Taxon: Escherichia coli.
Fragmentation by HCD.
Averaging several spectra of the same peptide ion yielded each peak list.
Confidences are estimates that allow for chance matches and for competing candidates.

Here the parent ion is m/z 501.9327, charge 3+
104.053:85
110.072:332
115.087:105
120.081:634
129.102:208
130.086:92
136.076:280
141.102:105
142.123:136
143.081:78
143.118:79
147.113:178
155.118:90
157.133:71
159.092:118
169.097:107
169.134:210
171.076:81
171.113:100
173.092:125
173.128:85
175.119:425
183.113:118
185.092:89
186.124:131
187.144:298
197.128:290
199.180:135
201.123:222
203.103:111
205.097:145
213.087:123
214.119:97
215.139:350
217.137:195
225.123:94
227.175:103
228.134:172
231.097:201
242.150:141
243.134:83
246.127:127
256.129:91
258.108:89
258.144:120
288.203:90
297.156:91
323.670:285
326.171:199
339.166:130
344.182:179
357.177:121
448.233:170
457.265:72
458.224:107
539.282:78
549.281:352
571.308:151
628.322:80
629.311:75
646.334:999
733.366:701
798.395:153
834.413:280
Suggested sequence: LTEINVTSPTC(cam)IR
How sure: confident
PTMs: carbamidomethylation on C11
Calculated mass: 1502.7763 Da
Share of listed intensity explained: 60%
Bond coverage: 11 of 12
Protein match: Glutathione synthetase (gshB, P04425)
Taxon: Escherichia coli
Residues whose order the peaks leave open: L1-T2
Ions assigned: {"int VT-CO": 173.128, "y1": 175.119, "int VT-H2O": 183.113, "int SP": 185.092, "int NV-CO": 186.124, "a2": 187.144, "b2-H2O": 197.128, "int VT": 201.123, "int TE-CO": 203.103, "int TE-H2O": 213.087, "int NV": 214.119, "b2": 215.139, "int EI-H2O": 225.123, "int IN": 228.134, "int TE": 231.097, "int EI": 243.134, "y2": 288.203, "y5++": 323.670, "b3-H2O": 326.171, "int EIN-H2O": 339.166, "b3": 344.182, "int EIN": 357.177, "y3": 448.233, "b4": 457.265, "int TEIN": 458.224, "y4": 549.281, "b5": 571.308, "y5-H2O": 628.322, "y5-NH3": 629.311, "y5": 646.334, "y6": 733.366, "y7": 834.413}